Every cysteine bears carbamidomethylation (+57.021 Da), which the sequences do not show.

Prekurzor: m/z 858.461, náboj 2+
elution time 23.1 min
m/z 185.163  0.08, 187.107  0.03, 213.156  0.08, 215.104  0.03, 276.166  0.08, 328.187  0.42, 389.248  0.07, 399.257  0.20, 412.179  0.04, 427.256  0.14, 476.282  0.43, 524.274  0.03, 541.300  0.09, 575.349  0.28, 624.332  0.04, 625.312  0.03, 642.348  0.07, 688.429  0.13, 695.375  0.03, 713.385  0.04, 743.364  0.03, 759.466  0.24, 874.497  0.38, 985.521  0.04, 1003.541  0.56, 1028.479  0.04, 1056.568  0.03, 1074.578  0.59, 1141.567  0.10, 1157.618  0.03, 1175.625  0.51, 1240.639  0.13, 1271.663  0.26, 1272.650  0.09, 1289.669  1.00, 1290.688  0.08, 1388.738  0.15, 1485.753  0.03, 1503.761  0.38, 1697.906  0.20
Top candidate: DVLVSQAKVPDKCTR
Estimated probability: 60%
Could also be: DVLVSAQKVPDKCTR, 15%; something unlisted, 25%
The peaks leave doubt about the order of one residue pair.
Neutral mass: 1714.907 Da
Fragment annotation under the best match: y2 = 276.166, y8 = 1003.541, y9 = 1074.578, y11 = 1289.669, y12 = 1388.738, b2 = 215.104, b3 = 328.187, b4 = 427.256, b6 = 642.348, b7 = 713.385, y8-H2O = 985.521, y9-H2O = 1056.568, y11-H2O = 1271.663, y11-NH3 = 1272.650, b6-H2O = 624.332, b7-H2O = 695.375, a2 = 187.107

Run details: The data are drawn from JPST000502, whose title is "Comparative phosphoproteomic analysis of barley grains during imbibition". Conditions of this sample: organism: Hordeum vulgare; strain: Golden Promise; material: embryo; extract: phosphopeptide enrichment (HAMMOC, titania). The digestion used trypsin. MS used: TripleTOF 5600.